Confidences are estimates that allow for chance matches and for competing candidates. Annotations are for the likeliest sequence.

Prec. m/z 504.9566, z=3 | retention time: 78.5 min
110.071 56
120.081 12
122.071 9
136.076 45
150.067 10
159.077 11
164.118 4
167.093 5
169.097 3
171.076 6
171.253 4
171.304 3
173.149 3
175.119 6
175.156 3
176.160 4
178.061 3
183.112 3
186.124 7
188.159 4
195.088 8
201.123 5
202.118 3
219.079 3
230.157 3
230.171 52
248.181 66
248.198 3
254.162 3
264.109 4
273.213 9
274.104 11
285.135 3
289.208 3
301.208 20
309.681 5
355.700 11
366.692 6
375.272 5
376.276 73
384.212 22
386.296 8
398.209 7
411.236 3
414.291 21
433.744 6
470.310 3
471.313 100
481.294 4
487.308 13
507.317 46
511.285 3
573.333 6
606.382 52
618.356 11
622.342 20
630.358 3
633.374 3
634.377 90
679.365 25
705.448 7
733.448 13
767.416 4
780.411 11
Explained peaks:
| m/z | ion |
|---|---|
| 376.28 | y1 |
| 507.32 | y2 |
| 254.16 | y2++ |
| 622.34 | y3 |
| 679.37 | y4 |
| 780.41 | y5 |
| 301.21 | b1 |
| 414.29 | b2 |
| 471.31 | b3 |
| 634.38 | b4 |
| 733.45 | b5 |
| 273.21 | a1 |
| 386.30 | a2 |
| 606.38 | a4 |
| 705.45 | a5 |
| 159.08 | internal TG |
| 183.11 | internal VT-H2O |
| 201.12 | internal VT |
| 274.10 | internal TGD |
| 136.08 | imm(Y) |
| 230.17 | cleaved tag |
ID: [TMT6plex]-ALGYVTGDMK[TMT6plex] - secure
Molecular formula: C62[13C]8H115N13[15N]2O19S
Precursor error: +3.7 ppm
Matched intensity: 64%
Backbone bonds with an ion: 9 of 9
Order not shown by the fragments: none

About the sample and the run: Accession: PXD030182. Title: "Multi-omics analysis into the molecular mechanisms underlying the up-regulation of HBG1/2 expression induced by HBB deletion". Derived from Homo sapiens. Sample conditions: strain: HUDEP2; material: cells; mixed conditions: wild type and HBB knockout. enzyme=trypsin. MS2 spectra: HCD, acquired on LTQ Orbitrap.